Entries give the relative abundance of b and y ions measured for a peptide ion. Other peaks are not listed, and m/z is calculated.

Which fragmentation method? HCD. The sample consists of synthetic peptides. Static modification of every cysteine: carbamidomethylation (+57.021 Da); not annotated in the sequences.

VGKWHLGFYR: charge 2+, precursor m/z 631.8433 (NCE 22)
    175.119 : 146 = y1
    285.192 : 380 = b3
    396.711 : 73 = y6(2+)
    471.271 : 647 = b4
    485.251 : 91 = y3
    489.751 : 167 = y7(2+)
    542.272 : 658 = y4
    553.798 : 748 = y8(2+)
    582.309 : 470 = y9(2+)
    608.330 : 377 = b5
    655.356 : 572 = y5
    721.414 : 480 = b6
    778.436 : 104 = b7
    792.415 : 939 = y6
    925.504 : 104 = b8
    978.494 : 999 = y7
    1088.568 : 96 = b9

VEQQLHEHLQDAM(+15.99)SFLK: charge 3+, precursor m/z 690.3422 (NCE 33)
    147.113 : 971 = y1
    229.118 : 999 = b2
    260.197 : 394 = y2
    357.177 : 380 = b3
    485.235 : 159 = b4
    494.297 : 335 = y4
    501.244 : 167 = b8(2+)
    603.303 : 489 = y10(2+)
    621.815 : 125 = b10(2+)
    641.333 : 310 = y5
    667.824 : 138 = y11(2+)
    679.328 : 395 = b11(2+)
    712.370 : 370 = y6
    714.847 : 124 = b12(2+)
    736.354 : 635 = y12(2+)
    792.896 : 539 = y13(2+)
    827.397 : 500 = y7
    955.455 : 436 = y8
    985.475 : 130 = y16(2+)
    1001.480 : 332 = b8
    1068.539 : 390 = y9
    1114.564 : 161 = b9
    1205.598 : 160 = y10

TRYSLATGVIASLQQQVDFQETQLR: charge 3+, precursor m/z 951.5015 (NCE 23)
    175.119 : 56 = y1
    258.156 : 11 = b2
    288.203 : 58 = y2
    416.262 : 44 = y3
    475.259 : 56 = b9(2+)
    517.309 : 79 = y4
    531.801 : 62 = b10(2+)
    567.319 : 40 = b11(2+)
    610.835 : 30 = b12(2+)
    621.336 : 20 = b5
    632.320 : 12 = y10(2+)
    646.352 : 80 = y5
    667.377 : 7 = b13(2+)
    692.373 : 43 = b6
    696.349 : 17 = y11(2+)
    731.407 : 27 = b14(2+)
    760.379 : 25 = y12(2+)
    774.410 : 82 = y6
    793.420 : 31 = b7
    795.436 : 72 = b15(2+)
    816.921 : 18 = y13(2+)
    850.442 : 47 = b8
    859.465 : 109 = b16(2+)
    895.955 : 12 = y15(2+)
    908.999 : 61 = b17(2+)
    921.479 : 107 = y7
    949.510 : 159 = b9
    952.497 : 999 = y16(2+)
    966.513 : 35 = b18(2+)
    1036.506 : 294 = y8
    1040.047 : 11 = b19(2+)
    1062.594 : 108 = b10
    1104.076 : 18 = b20(2+)
    1133.631 : 88 = b11
    1135.574 : 170 = y9
    1168.598 : 26 = b21(2+)
    1219.122 : 11 = b22(2+)
    1220.663 : 49 = b12
    1263.633 : 126 = y10
    1283.151 : 9 = b23(2+)
    1333.747 : 73 = b13
    1339.693 : 12 = b24(2+)
    1391.691 : 97 = y11
    1461.806 : 62 = b14
    1519.750 : 61 = y12
    1589.865 : 16 = b15

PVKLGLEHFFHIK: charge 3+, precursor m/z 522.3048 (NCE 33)
    147.113 : 533 = y1
    197.128 : 428 = b2
    260.197 : 306 = y2
    325.223 : 81 = b3
    397.256 : 119 = y3
    414.729 : 224 = y6(2+)
    437.761 : 149 = b8(2+)
    438.307 : 65 = b4
    479.251 : 82 = y7(2+)
    511.295 : 45 = b9(2+)
    535.793 : 40 = y8(2+)
    544.324 : 166 = y4
    564.303 : 284 = y9(2+)
    584.829 : 47 = b10(2+)
    620.846 : 497 = y10(2+)
    653.359 : 330 = b11(2+)
    684.893 : 999 = y11(2+)
    691.393 : 286 = y5
    709.901 : 82 = b12(2+)
    734.427 : 362 = y12(2+)
    737.456 : 51 = b7
    828.452 : 140 = y6
    957.494 : 65 = y7
    1127.600 : 76 = y9
    1168.651 : 44 = b10
    1240.684 : 64 = y10

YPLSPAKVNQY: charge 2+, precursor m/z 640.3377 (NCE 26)
    182.081 : 100 = y1
    261.123 : 452 = b2
    310.140 : 76 = y2
    374.207 : 272 = b3
    410.222 : 141 = y7(2+)
    424.183 : 62 = y3
    453.738 : 33 = y8(2+)
    461.239 : 489 = b4
    485.771 : 36 = b9(2+)
    523.251 : 32 = y4
    549.801 : 292 = b10(2+)
    558.292 : 13 = b5
    558.806 : 940 = y10(2+)
    629.329 : 75 = b6
    651.346 : 60 = y5
    722.383 : 41 = y6
    757.424 : 45 = b7
    819.436 : 999 = y7
    856.493 : 88 = b8
    906.468 : 711 = y8
    970.536 : 101 = b9
    1019.552 : 432 = y9
    1098.594 : 49 = b10
    1116.605 : 69 = y10

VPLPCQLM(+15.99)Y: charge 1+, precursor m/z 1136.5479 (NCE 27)
    197.128 : 27 = b2
    310.213 : 18 = b3
    329.117 : 19 = y2
    407.265 : 29 = b4
    442.201 : 19 = y3
    567.296 : 56 = b5
    570.259 : 40 = y4
    695.354 : 154 = b6
    730.290 : 23 = y5
    808.439 : 238 = b7
    827.343 : 999 = y6
    940.427 : 105 = y7
    955.474 : 139 = b8
    1037.479 : 141 = y8

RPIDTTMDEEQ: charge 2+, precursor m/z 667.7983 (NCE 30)
    147.076 : 999 = y1
    254.161 : 45 = b2
    276.119 : 126 = y2
    367.245 : 75 = b3
    405.162 : 9 = y3
    408.208 : 9 = b7(2+)
    465.721 : 129 = b8(2+)
    482.272 : 136 = b4
    520.189 : 25 = y4
    530.242 : 99 = b9(2+)
    583.320 : 71 = b5
    594.764 : 33 = b10(2+)
    651.229 : 18 = y5
    684.367 : 212 = b6
    815.408 : 337 = b7
    930.435 : 560 = b8
    1059.478 : 565 = b9
    1188.520 : 676 = b10

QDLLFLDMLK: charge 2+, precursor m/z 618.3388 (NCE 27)
    147.113 : 118 = y1
    244.093 : 261 = b2
    260.197 : 70 = y2
    357.177 : 261 = b3
    383.712 : 9 = y6(2+)
    391.237 : 120 = y3
    440.254 : 27 = y7(2+)
    470.261 : 51 = b4
    496.796 : 7 = y8(2+)
    506.264 : 219 = y4
    554.310 : 3 = y9(2+)
    617.329 : 17 = b5
    619.348 : 461 = y5
    730.413 : 5 = b6
    766.417 : 999 = y6
    845.440 : 12 = b7
    879.501 : 369 = y7
    976.481 : 8 = b8
    992.585 : 218 = y8
    1089.565 : 7 = b9
    1107.612 : 81 = y9

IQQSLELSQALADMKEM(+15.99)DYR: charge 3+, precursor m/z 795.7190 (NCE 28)
    242.150 : 983 = b2
    338.182 : 440 = y2
    370.208 : 202 = b3
    457.241 : 80 = b4
    600.245 : 62 = y4
    743.837 : 85 = y12(2+)
    787.353 : 466 = y13(2+)
    843.895 : 338 = y14(2+)
    908.416 : 512 = y15(2+)
    964.958 : 224 = y16(2+)
    988.423 : 128 = y7
    1008.474 : 622 = y17(2+)
    1072.504 : 999 = y18(2+)
    1103.450 : 117 = y8
    1174.487 : 101 = y9
    1287.571 : 83 = y10
    1358.608 : 90 = y11

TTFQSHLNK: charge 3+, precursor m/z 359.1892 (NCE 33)
    131.081 : 33 = y2(2+)
    147.113 : 689 = y1
    203.103 : 245 = b2
    256.153 : 116 = y4(2+)
    261.156 : 899 = y2
    299.669 : 89 = y5(2+)
    363.698 : 64 = y6(2+)
    374.240 : 733 = y3
    511.299 : 457 = y4
    598.331 : 999 = y5
    726.389 : 424 = y6
    873.458 : 70 = y7